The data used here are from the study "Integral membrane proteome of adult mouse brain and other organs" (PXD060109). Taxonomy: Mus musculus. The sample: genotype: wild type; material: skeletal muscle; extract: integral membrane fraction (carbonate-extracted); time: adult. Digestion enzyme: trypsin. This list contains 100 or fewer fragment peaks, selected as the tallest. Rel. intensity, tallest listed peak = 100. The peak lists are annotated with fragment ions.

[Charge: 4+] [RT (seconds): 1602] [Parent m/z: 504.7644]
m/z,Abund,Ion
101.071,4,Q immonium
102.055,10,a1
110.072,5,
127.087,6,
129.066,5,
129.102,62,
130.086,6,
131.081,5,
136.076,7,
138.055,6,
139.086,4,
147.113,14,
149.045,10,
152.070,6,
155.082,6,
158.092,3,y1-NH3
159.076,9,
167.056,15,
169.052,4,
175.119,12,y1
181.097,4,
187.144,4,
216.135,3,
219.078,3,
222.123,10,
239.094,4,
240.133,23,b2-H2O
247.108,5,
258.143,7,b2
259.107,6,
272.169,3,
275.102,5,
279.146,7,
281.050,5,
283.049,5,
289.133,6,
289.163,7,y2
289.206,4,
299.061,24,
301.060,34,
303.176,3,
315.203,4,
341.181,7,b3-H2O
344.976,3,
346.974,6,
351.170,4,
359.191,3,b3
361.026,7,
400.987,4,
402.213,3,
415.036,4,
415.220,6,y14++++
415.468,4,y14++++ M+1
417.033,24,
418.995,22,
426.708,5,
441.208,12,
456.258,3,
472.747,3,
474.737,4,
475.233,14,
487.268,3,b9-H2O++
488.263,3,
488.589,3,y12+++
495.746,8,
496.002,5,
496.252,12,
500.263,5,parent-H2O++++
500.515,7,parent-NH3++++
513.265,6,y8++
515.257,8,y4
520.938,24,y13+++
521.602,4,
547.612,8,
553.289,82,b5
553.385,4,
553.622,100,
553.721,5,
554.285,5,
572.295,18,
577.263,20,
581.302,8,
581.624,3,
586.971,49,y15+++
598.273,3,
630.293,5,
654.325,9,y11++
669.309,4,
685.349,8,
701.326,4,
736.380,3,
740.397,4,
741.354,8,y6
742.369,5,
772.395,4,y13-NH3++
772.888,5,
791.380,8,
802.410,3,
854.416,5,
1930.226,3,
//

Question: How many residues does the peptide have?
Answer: 17 residues long.

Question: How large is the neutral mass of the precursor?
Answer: From (m/z − 1.00728) × 4 we get 2015.028 Da.

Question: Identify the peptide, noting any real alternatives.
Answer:
1. EKTPPRPQGQRPEPENR 99%